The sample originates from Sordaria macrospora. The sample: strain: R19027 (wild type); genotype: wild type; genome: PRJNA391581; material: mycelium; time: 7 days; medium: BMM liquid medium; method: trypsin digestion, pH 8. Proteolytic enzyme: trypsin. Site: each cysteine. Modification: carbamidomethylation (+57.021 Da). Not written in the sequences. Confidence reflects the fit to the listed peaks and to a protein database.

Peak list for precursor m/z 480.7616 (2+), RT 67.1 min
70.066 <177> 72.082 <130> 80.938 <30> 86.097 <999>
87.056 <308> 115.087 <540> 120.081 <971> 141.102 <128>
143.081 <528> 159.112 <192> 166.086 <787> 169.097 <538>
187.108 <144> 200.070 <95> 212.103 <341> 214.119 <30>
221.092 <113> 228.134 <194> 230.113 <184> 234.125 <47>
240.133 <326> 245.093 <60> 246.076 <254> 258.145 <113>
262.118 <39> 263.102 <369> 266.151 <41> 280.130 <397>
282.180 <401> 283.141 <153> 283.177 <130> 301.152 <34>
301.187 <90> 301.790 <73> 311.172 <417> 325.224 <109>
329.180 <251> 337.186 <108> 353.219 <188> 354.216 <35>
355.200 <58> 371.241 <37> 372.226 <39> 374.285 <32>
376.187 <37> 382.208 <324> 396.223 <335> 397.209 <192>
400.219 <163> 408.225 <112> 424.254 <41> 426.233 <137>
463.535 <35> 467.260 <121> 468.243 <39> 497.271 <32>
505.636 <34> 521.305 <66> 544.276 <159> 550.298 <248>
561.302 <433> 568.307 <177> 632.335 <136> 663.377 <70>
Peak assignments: 166.086 -> y1+ +F | 280.130 -> y2+ +N | 561.302 -> y5+ +PAL | 632.335 -> y6+ +A | 143.081 -> b2+ +AA | 230.113 -> b3+ +S | 329.180 -> b4+ +V | 400.219 -> b5+ +A | 497.271 -> b6+ +P | 568.307 -> b7+ +A | 262.118 -> y2-H2O+ | 263.102 -> y2-NH3+ | 376.187 -> y3-NH3+ | 544.276 -> y5-NH3+ | 212.103 -> b3-H2O+ | 311.172 -> b4-H2O+ | 382.208 -> b5-H2O+ | 550.298 -> b7-H2O+ | 663.377 -> b8-H2O+ | 115.087 -> a2+ | 301.187 -> a4+ | 372.226 -> a5+ | 141.102 -> int(AP-CO) | 159.112 -> int(SV-CO) | 169.097 -> int(AP) | 187.108 -> int(SV) | 228.134 -> int(LN) | 240.133 -> int(APA) | 258.145 -> int(ASV) | 282.180 -> int(PAL) | 353.219 -> int(APAL) | 355.200 -> int(SVAP) | 396.223 -> int(PALN) | 70.066 -> imm(P) | 72.082 -> imm(V) | 86.097 -> imm(L/I) | 87.056 -> imm(N) | 120.081 -> imm(F)
Candidate sequences: {"AASVAPALNF": "very high"}
PTMs: none | Mass error: +1.1 ppm | Matched intensity: 84% | Backbone bonds with an ion: 8 of 9 | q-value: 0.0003 | Termini: one end was not made by the enzyme | Residues the ladder does not order: none